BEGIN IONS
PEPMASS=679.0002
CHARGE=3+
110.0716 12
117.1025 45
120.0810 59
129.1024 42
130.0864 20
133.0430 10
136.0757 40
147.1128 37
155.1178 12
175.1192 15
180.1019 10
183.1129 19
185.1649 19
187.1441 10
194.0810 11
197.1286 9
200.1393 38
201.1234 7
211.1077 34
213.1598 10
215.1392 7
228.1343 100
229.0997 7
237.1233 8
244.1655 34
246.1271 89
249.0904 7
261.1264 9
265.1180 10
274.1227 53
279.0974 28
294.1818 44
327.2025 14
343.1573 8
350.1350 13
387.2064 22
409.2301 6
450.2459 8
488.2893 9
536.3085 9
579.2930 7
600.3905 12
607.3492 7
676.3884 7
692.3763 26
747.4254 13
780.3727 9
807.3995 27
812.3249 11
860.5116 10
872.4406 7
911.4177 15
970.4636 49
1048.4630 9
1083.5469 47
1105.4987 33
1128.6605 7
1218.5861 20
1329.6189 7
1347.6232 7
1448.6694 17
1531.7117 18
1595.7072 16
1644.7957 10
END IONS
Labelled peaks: 147.1128 is y1 +K, 294.1818 is y2 +F, 536.3085 is y4 +EI, 780.3727 is y6 +ED, 911.4177 is y7 +M, 1105.4987 is y9 +GH, 1218.5861 is y10 +L, 1347.6232 is y11 +E, 1448.6694 is y12 +T, 1595.7072 is y13 +M(ox), 228.1343 is b2 +VQ, 327.2025 is b3 +V, 129.1024 is y1-H2O, 130.0864 is y1-NH3, 1329.6189 is y11-H2O, 1531.7117 is y13-CH4SO, 1644.7957 is y14-CH4SO, 211.1077 is b2-NH3, 200.1393 is a2, 110.0716 is immonium H, 120.0810 is immonium F
Likeliest peptide: VQVIM(ox)TELGHMEDEIFK [99%]
Modifications: oxidation on M5
Molecular formula: C89H143N21O29S2
Cleavages seen: 12 of 16
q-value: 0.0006

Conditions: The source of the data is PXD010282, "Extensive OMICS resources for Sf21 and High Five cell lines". Species listed for the study: Spodoptera frugiperda and Trichoplusia ni. The sample: strain: Sf21; material: cells; extract: tryptic peptides, high pH reversed-phase prefractionated; method: MaxQuant Andromeda peak list, HCD FTMS. Proteolysis: trypsin. Where isotope peaks gave a fragment's charge, it was converted to its singly charged m/z.